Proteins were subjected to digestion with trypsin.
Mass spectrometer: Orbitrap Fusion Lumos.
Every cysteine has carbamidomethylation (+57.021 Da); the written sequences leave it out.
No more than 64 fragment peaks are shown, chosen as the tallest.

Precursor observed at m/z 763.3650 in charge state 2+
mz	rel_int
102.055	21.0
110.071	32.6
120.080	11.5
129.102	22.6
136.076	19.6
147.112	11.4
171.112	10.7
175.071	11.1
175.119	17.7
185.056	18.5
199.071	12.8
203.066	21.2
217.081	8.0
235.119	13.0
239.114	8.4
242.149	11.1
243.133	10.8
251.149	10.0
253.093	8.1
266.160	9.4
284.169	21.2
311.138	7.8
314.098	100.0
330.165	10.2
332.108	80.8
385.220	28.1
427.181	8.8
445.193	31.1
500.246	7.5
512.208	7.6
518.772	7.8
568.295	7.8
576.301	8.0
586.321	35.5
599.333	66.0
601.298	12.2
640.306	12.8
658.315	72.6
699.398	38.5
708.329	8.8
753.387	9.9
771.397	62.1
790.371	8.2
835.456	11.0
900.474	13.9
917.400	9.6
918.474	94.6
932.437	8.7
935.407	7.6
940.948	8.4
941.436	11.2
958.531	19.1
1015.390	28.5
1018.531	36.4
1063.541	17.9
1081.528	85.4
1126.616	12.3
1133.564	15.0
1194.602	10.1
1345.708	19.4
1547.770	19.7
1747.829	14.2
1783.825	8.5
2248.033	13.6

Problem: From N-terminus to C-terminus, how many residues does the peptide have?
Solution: Number of residues: 13.

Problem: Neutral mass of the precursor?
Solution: By the relation M = (m/z − 1.00728) × 2, M is 1524.715 Da.

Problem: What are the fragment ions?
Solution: 147.112 (y1), 284.169 (y2), 385.220 (y3), 500.246 (y4), 601.298 (y5), 658.315 (y6), 771.397 (y7), 918.474 (y8), 1081.528 (y9), 203.066 (b2), 332.108 (b3), 445.193 (b4), 129.102 (y1-H2O), 266.160 (y2-H2O), 640.306 (y6-H2O), 753.387 (y7-H2O), 185.056 (b2-H2O), 314.098 (b3-H2O), 427.181 (b4-H2O), 175.071 (a2), 171.112 (LG internal), 199.071 (SE-H2O internal), 217.081 (SE internal), 239.114 (TH internal), 243.133 (EL internal), 311.138 (YF internal), 330.165 (SEL internal), 102.055 (Imm-E), 110.071 (Imm-H), 120.080 (Imm-F), 136.076 (Imm-Y)

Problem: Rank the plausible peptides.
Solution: DSELYFLGTDTHK
ID confidence: confident

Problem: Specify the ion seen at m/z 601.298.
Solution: m/z 601.298 is assigned as y5, that is, the last 5 residues (TDTHK), charge 1+.

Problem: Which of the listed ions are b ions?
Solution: b2, b3 and b4.

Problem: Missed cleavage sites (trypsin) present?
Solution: Missed sites: 0.

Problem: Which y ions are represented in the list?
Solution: y1, y2, y3, y4, y5, y6, y7, y8 and y9.